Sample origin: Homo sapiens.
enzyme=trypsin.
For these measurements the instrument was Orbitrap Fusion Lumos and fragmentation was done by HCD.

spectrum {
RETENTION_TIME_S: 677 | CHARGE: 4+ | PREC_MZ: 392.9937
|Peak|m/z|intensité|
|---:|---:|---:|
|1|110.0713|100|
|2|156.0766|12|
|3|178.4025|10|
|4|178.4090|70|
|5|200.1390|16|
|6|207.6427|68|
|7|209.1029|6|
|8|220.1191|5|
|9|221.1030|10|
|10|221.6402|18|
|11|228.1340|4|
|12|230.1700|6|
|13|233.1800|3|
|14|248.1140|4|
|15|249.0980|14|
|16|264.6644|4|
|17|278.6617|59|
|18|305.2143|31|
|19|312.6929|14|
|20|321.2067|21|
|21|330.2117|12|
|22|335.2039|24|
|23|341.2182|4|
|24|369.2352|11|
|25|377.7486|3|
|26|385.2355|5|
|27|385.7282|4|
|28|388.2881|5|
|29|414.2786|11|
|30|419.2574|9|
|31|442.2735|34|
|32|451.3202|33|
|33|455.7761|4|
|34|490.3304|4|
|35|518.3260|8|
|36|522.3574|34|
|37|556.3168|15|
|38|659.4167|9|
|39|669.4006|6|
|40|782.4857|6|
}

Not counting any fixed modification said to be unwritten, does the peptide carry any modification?
Yes. The peptide carries the following: a TMTpro tag on the N-terminus and a TMTpro tag on K8.

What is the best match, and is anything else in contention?
(+304.21)-HNLIQHAK(+304.21)
Confidence in the match: secure
Not ruled out: nothing close

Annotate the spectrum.
110.07 immonium H | 278.66 b_2^2+ | 442.27 b_1 | 522.36 y_2 | 451.32 y_1 | 305.21 intact tag | 335.20 b_3^2+ | 221.64 b_1^2+ | 200.14 int NL-CO | 556.32 b_2 | 330.21 y_3^2+ | 414.28 a_1 | 659.42 y_3 | 669.40 b_3 | 209.10 int HA | 782.49 b_4 | 385.73 y_4-NH3^2+ | 341.22 int NLI | 228.13 int NL | 455.78 b_5^2+

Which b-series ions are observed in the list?
b1, b2, b3, b4 and b5.

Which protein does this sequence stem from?
Uncharacterized protein C3orf38 (C3orf38, Q5JPI3), residues 89 to 96.

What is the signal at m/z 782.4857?
m/z 782.4857: b_4, the first 4 residues (HNLI), charge 1+.